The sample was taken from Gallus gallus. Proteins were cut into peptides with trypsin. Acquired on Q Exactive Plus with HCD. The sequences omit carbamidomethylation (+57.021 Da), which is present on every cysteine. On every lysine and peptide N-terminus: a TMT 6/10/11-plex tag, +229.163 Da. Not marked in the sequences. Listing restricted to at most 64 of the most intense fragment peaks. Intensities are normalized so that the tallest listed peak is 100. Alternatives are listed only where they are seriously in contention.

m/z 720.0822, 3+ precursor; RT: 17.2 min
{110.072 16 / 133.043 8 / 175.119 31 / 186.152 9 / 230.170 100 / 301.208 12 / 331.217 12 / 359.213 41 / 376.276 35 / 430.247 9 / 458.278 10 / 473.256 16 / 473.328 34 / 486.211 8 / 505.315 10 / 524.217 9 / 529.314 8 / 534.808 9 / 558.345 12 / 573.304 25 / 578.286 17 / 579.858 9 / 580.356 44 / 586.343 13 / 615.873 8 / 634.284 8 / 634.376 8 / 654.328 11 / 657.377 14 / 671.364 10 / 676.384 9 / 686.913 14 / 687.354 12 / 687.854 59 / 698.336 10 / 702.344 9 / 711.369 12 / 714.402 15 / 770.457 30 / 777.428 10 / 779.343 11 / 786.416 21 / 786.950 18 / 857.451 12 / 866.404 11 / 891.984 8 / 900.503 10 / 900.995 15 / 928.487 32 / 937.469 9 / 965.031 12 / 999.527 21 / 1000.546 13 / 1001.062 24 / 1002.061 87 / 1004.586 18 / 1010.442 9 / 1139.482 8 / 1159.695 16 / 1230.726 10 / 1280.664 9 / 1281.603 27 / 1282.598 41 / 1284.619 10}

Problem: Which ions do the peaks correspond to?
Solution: y1 (376.276), y2 (505.315), y6 (1159.695), y6++ (580.356), y7 (1230.726), y7++ (615.873), y9++ (686.913), y11++ (786.950), y13++ (900.503), b1 (359.213), b2 (473.256), b3 (586.343), b4 (657.377), b5 (786.416), b6 (857.451), b7 (928.487), b8 (999.527), b13++ (891.984), a1 (331.217), a3 (558.345), precursor-NH3+++ (714.402), tag ion (230.170)

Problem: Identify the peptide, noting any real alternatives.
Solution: ENLAEAAAPAKEEK
Conf.: 0.99